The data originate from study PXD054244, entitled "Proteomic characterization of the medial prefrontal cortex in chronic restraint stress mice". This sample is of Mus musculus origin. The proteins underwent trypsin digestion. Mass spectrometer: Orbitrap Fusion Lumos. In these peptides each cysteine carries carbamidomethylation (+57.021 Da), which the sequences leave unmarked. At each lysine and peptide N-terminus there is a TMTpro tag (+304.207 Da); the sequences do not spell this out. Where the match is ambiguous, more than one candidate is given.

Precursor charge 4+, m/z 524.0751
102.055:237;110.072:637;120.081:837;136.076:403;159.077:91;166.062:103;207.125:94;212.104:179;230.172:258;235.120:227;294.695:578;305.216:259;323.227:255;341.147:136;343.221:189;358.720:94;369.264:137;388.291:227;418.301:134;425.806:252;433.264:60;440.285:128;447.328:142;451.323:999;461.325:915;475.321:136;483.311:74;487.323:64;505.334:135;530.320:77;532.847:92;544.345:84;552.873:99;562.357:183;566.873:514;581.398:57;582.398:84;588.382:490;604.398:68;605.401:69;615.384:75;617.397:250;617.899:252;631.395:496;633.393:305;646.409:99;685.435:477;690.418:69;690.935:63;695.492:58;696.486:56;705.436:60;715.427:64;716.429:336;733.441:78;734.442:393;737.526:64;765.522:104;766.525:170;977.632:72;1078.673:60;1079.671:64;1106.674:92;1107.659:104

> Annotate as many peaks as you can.
imm E (102.06) | imm H (110.07) | imm F (120.08) | PH-CO internal (207.13) | PN internal (212.10) | PH internal (235.12) | y2++ (294.70) | whole tag (305.22) | PNE internal (341.15) | y3++ (343.22) | b1++ (369.26) | b2++ (425.81) | y1 (451.32) | b3++ (461.33) | b5++ (566.87) | y2 (588.38) | b6++ (631.40) | y3 (685.44) | b1 (737.53)

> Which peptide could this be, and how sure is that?
KLAPNEFPHK
Assignment confidence: 99%

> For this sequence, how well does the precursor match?
Theory gives m/z 524.0726; the error is then +4.7 ppm.

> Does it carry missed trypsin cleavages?
Number missed: 1, directly after K1.